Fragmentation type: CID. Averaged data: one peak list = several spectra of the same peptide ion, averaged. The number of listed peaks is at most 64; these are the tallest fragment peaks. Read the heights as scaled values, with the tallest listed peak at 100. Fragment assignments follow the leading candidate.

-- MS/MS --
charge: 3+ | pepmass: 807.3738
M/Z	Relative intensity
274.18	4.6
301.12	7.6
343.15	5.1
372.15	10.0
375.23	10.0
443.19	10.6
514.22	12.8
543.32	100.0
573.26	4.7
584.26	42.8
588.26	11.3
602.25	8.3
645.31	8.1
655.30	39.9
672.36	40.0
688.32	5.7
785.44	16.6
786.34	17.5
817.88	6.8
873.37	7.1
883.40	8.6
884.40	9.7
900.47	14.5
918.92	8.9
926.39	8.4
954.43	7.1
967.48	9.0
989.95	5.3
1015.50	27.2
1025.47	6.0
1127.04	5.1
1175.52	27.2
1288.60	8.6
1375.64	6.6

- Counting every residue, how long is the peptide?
  Number of residues: 24.

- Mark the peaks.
  274.18 y2+, 375.23 y3+, 543.32 y5+, 672.36 y6+, 785.44 y7+, 900.47 y8+, 1015.50 y9+, 1175.52 y10+, 588.26 y10++, 1288.60 y11+, 1375.64 y12+, 688.32 y12++, 817.88 y15++, 883.40 y16++, 918.92 y17++, 954.43 y18++, 989.95 y19++, 1025.47 y20++, 584.26 b7+, 655.30 b8+, 786.34 b9+, 873.37 b10+, 926.39 b11-H2O+

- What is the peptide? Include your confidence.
  [Acetyl]-AADAAAAAMSATSLC[Carbamidomethyl]DDLEPATVR [almost certain, 99%]

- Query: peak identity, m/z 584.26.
  For m/z 584.26, the assignment is b7+: the first 7 residues (AADAAAA), charge 1+.

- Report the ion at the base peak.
  That's y5+ at m/z 543.32, in other words the last 5 residues (PATVR), charge 1+.

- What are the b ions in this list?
  b7, b8, b9 and b10.

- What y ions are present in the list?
  y2, y3, y5, y6, y7, y8, y9, y10, y11, y12, y15, y16, y17, y18, y19 and y20.